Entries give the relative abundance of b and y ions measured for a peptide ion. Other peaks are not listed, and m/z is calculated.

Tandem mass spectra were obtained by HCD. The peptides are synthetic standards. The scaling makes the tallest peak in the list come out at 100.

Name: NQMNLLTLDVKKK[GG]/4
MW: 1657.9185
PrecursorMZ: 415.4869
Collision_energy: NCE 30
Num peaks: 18
243.109 42 b2
259.176 1 y3²⁺
261.156 11 y1
308.711 19 y4²⁺
366.224 20 y5²⁺
374.149 20 b3
389.251 25 y2
422.766 28 y6²⁺
473.290 100 y7²⁺
488.192 35 b4
517.346 22 y3
529.832 26 y8²⁺
586.374 3 y9²⁺
601.276 45 b5
616.414 20 y4
731.441 65 y5
844.525 10 y6
945.573 4 y7

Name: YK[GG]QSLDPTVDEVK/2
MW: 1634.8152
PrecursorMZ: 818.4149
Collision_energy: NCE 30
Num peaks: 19
147.113 8 y1
246.181 8 y2
375.224 5 y3
406.208 36 b2
490.251 21 y4
534.267 29 b3
589.319 6 y5
621.299 6 b4
690.367 4 y6
734.383 10 b5
736.883 18 y12²⁺
787.420 100 y7
849.410 21 b6
902.447 28 y8
1015.531 16 y9
1102.563 55 y10
1146.579 4 b9
1230.621 49 y11
1390.649 4 b11

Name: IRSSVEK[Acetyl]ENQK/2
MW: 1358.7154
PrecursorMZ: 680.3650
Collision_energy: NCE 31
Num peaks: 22
147.113 24 y1
270.192 10 b2
275.171 14 y2
357.224 3 b3
389.214 28 y3
421.740 9 b7²⁺
444.257 5 b4
486.261 6 b8²⁺
518.257 12 y4
543.325 19 b5
607.312 23 b10²⁺
623.823 5 y10²⁺
672.367 100 b6
688.362 19 y5
817.405 9 y6
842.473 43 b7
916.473 3 y7
971.516 65 b8
1003.505 3 y8
1085.559 52 b9
1090.537 17 y9
1213.617 30 b10

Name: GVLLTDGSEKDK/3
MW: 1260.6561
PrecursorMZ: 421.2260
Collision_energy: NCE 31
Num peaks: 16
147.113 22 y1
157.097 29 b2
270.181 11 b3
332.169 5 y6²⁺
389.682 7 y7²⁺
390.235 9 y3
440.206 42 y8²⁺
496.748 29 y9²⁺
519.277 4 y4
553.290 12 y10²⁺
558.283 1 b11²⁺
606.309 7 y5
663.331 46 y6
778.358 50 y7
879.405 100 y8
992.490 10 y9

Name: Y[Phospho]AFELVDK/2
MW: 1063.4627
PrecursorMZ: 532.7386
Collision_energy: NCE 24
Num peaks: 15
147.113 12 y1
262.140 41 y2
315.074 43 b2
361.208 30 y3
375.705 8 y6²⁺
411.224 1 y7²⁺
462.142 16 b3
474.292 37 y4
591.185 17 b4
603.335 48 y5
704.269 14 b5
750.403 100 y6
803.338 12 b6
821.440 21 y7
918.365 3 b7

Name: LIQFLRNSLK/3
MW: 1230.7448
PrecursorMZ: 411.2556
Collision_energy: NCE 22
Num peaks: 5
147.113 2 y1
227.175 8 b2
439.266 8 y7²⁺
503.296 100 y8²⁺
559.838 33 y9²⁺

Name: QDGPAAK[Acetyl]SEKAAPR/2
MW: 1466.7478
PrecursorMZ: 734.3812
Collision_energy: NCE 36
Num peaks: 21
175.119 6 y1
244.093 8 b2
272.172 30 y2
301.114 6 b3
343.209 19 y3
414.246 20 y4
464.764 8 y8²⁺
500.283 25 y9²⁺
535.801 5 y10²⁺
542.341 32 y5
584.328 40 y11²⁺
612.838 50 y12²⁺
670.352 17 y13²⁺
671.383 23 y6
758.416 100 y7
928.521 91 y8
999.558 76 y9
1070.595 29 y10
1167.648 24 y11
1224.670 28 y12
1339.696 5 y13

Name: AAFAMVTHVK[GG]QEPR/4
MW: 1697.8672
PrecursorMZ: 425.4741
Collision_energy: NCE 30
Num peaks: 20
143.081 40 b2
175.119 13 y1
272.172 82 y2
290.150 13 b3
361.187 5 b4
386.209 3 y5²⁺
401.214 11 y3
403.223 2 y9³⁺
435.743 5 y6²⁺
504.273 67 y7²⁺
529.273 23 y4
554.797 79 y8²⁺
604.331 70 y9²⁺
669.851 100 y10²⁺
705.370 84 y11²⁺
771.411 41 y5
870.479 42 y6
1007.538 16 y7
1108.586 14 y8
1207.654 2 y9

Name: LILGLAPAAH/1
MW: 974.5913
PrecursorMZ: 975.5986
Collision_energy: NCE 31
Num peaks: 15
156.077 25 y1
227.114 17 y2
227.175 5 b2
298.151 4 y3
340.259 1 b3
395.204 100 y4
397.281 12 b4
466.241 21 y5
510.365 5 b5
579.325 2 y6
581.402 7 b6
636.346 8 y7
678.455 2 b7
749.430 4 y8
820.529 3 b9